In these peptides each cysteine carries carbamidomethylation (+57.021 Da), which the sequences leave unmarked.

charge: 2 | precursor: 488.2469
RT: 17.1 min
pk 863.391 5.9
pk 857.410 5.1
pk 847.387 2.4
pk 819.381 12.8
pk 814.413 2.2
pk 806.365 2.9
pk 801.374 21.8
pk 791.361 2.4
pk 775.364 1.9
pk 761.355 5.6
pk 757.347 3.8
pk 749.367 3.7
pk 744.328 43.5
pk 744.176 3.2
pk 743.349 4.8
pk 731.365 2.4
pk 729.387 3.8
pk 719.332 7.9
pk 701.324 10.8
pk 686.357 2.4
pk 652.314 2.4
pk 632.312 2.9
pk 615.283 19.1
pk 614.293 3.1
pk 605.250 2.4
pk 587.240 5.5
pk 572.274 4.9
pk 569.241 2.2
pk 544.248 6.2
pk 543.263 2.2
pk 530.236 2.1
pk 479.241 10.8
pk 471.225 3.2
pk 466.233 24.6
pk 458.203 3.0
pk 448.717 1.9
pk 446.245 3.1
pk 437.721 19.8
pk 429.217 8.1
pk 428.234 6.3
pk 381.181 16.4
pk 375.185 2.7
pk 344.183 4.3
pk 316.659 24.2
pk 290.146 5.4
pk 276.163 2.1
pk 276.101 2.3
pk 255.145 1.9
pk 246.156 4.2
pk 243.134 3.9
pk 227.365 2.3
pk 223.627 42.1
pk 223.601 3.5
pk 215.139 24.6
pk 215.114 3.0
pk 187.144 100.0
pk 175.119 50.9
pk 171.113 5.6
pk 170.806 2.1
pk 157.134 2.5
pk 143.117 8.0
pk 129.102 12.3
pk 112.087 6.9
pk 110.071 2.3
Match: TLEADRDR
Certainty: secure
Mods: none
Theoretical neutral mass: 974.4781 Da
Backbone bonds with an ion: 6 of 7
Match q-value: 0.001
Protein match: Integrin alpha-3 (ITGA3, P26006)
Protein's organism: Homo sapiens
Neutral mass: 974.479 Da
Peptide ends: one end was not made by the enzyme
Order not fixed by the main ion series: A4-D5
Assignments: 187.144 -> a2, 175.119 -> y1, 744.328 -> y6-NH3, 215.139 -> b2, 316.659 -> y5++, 801.374 -> b7, 437.721 -> y7++, 615.283 -> y5-NH3, 381.181 -> y6++, 479.241 -> precursor-H2O++, 429.217 -> y3-NH3, 112.087 -> imm(R-NH3), 428.234 -> y3-H2O, 544.248 -> y4-NH3, 761.355 -> y6, 290.146 -> y2, 857.410 -> y7-NH3, 743.349 -> y6-H2O, 344.183 -> b3, 243.134 -> int(LE), 446.245 -> y3, 614.293 -> y5-H2O, 458.203 -> int(ADRD), 632.312 -> y5, 543.263 -> y4-H2O

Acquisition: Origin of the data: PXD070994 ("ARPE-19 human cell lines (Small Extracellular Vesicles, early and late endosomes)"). Organism: Homo sapiens. Fractions in SDS/DTT were cleaned with 8 M urea on filter columns, reduced and alkylated, then trypsin-digested overnight. Nano-LC on in-house C18 columns with a 113 min gradient, positive-mode top-15 DDA HCD on an Orbitrap; label-free. Experimental condition: strain: ARPE-19; material: late endosomes; genotype: wild type. Proteolysis: trypsin. Tandem mass spectra were obtained on Q Exactive HF.